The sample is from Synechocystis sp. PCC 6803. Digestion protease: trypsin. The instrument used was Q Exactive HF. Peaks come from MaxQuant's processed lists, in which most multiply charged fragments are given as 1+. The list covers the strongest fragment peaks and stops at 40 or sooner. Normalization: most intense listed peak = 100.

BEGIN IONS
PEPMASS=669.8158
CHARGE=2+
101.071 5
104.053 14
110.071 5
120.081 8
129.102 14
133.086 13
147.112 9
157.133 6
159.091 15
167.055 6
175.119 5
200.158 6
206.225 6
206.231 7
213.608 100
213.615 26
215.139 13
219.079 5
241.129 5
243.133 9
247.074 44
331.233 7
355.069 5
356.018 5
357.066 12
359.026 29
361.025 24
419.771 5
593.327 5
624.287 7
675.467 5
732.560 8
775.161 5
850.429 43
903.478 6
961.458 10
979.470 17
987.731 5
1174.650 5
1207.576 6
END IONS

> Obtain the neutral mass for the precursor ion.
M = (m/z − 1.00728) × 2 = 1337.617 Da.

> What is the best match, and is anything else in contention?
MDIEGAEFDAIK (0.99)

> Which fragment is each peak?
immonium M 104.053 | immonium F 120.081 | y(1)-18 129.102 | y(1) 147.112 | a(2) 219.079 | b(2) 247.074 | y(3) 331.233 | y(5) 593.327 | y(8) 850.429 | y(9)-18 961.458 | y(9) 979.470 | y(11) 1207.576

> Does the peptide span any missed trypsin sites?
It has none.

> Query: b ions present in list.
b2.

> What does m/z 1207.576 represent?
Ion y(11) is the peak at m/z 1207.576: the last 11 residues (DIEGAEFDAIK), charge 1+.